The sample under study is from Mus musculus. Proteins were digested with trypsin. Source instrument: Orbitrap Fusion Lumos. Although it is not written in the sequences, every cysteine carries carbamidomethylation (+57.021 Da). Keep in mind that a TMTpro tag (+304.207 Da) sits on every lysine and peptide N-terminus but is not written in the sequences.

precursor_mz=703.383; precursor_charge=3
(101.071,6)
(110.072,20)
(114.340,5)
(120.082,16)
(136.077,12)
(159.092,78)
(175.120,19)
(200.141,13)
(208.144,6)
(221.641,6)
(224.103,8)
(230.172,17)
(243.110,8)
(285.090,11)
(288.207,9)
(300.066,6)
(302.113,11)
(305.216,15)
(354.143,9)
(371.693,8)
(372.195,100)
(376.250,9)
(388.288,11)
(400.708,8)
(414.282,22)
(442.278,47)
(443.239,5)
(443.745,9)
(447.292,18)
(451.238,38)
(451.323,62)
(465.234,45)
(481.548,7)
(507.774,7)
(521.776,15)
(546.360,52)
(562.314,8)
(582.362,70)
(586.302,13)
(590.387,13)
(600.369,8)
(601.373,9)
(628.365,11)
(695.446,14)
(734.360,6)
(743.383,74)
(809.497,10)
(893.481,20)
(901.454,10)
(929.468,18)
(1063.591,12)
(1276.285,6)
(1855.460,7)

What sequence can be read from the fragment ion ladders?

Since the precursor at m/z 703.383 has charge 3+, its neutral mass is 2107.127 Da.

y-ion ladder, read starting at the C-terminus, from H2O plus a proton (19.018):
y1 451.323: +432.305 = K(+304.21)
y2 582.362: +131.039 = M
y3 695.446: +113.084 = L/I
y4 809.497: +114.051 = N
Interval from the last y ion to the full peptide (MH+): 1298.64 = a gap, left open

From the N-terminus, the b series, with one proton (1.007) as its origin:
b1 442.278: +441.271 = H with the terminal +304.21
b2 628.365: +186.087 = W
b3 743.383: +115.018 = D
b4 929.468: +186.085 = W

The complement of y 809.497 lies 370.18 from b 929.468: a gap, left open

Partial sequence: HWDW[gap 370.18]NLMK. Leu and Ile weigh the same, so both are written L.

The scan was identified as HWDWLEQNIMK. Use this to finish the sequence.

Gap 370.18 -> LEQ (370.185)
Total: 2107.117 Da calculated, 2107.127 Da from the precursor.

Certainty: confident
Fragment annotation:
451.323 → y1
582.362 → y2
695.446 → y3
809.497 → y4
442.278 → b1
221.641 → b1++
628.365 → b2
743.383 → b3
372.195 → b3++
929.468 → b4
465.234 → b4++
521.776 → b5++
586.302 → b6++
414.282 → a1
600.369 → a2
243.110 → internal QN
302.113 → internal WD
101.071 → Q immonium
110.072 → H immonium
159.092 → W immonium
305.216 → cleaved tag
Probably co-isolated: AAVPSGASTGIYEALELR, 3+, precursor 703.72. Ions: y1 175.120, y2 288.207, b2 447.292, b3 546.360, y5 601.373, y7 893.481, y9 1063.591